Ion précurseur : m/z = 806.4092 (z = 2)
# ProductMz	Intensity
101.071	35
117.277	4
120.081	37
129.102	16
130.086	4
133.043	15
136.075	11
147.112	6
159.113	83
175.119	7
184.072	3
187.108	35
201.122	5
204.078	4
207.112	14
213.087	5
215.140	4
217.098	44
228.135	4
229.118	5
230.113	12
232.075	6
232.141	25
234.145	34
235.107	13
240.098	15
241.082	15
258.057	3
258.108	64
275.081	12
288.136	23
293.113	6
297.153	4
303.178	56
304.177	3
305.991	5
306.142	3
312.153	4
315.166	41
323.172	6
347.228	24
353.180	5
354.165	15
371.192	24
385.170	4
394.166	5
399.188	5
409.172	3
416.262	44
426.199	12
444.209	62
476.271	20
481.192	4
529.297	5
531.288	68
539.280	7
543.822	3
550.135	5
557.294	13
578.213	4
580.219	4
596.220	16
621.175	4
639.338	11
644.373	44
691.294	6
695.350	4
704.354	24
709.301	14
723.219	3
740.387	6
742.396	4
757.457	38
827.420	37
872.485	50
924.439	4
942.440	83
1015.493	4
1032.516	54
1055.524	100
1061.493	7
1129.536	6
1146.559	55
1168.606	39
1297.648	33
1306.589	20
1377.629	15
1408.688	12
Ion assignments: 147.112: y1+ +K; 234.145: y2+ +S; 347.228: y3+ +I; 476.271: y4+ +E; 639.338: y5+ +Y; 740.387: y6+ +T; 827.420: y7+ +S; 942.440: y8+ +D; 1055.524: y9+ +I; 1168.606: y10+ +I; 1297.648: y11+ +E; 187.108: b2+ +SV; 315.166: b3+ +Q; 444.209: b4+ +E; 557.294: b5+ +I; 129.102: y1-H2O+; 130.086: y1-NH3+; 924.439: y8-H2O+; 1408.688: y12-NH3+; 704.354: y12-H2O++; 297.153: b3-H2O+; 426.199: b4-H2O+; 539.280: b5-H2O+; 159.113: a2+; 529.297: a5+; 201.122: internal IS; 228.135: internal VQ; 229.118: internal ID; 230.113: internal QE-CO; 240.098: internal QE-H2O; 258.108: internal QE; 293.113: internal YE; 353.180: internal QEI-H2O; 371.192: internal QEI; 481.192: internal STYE; 101.071: imm Q; 136.075: imm Y
Putative peptide: SVQEIIDSTYEISK, very high, 99%
Mods: none
Elemental formula: C70H114N16O27
Monoisotopic mass: 1610.8039 Da
Precursor mass error: -0.1 ppm
Matched intensity: 53%
Cleavages seen: 12 of 13
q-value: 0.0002
Protein's organism: Clostridioides difficile
Precursor neutral mass: 1610.804 Da
Order taken from the database: S1-V2
Apparently also in the isolation window: FSAC(cam)NC(cam)DLIDIAGR [z=2] - 175.119: y1+; 232.141: y2+; 235.107: b2+; 303.178: y3+; 306.142: b3+; 416.262: y4+; 531.288: y5+; 580.219: b5+; 644.373: y6+; 757.457: y7+; 872.485: y8+; 1032.516: y9+; 1146.559: y10+; 1306.589: y11+; 1377.629: y12+

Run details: The sample is from Clostridioides difficile 630. The sample: strain: 630; material: spores; extract: total spore proteins, urea 8 M. The sample was digested using trypsin. Tandem mass spectra were obtained on Q Exactive HF by means of HCD fragmentation.